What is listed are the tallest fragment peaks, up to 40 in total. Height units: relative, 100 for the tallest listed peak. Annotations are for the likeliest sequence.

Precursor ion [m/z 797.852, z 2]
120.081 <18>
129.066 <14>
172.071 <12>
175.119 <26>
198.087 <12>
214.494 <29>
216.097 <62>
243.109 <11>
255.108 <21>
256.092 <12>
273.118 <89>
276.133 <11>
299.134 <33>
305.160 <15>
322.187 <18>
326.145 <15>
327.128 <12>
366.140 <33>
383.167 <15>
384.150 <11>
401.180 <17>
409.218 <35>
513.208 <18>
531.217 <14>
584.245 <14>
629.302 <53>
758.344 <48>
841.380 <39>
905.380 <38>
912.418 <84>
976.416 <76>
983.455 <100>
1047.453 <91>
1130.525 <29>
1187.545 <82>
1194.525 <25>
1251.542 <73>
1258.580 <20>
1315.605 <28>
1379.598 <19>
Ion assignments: -
Interpretation: not identified
Neutral mass: 1593.689 Da

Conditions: Enzyme: trypsin.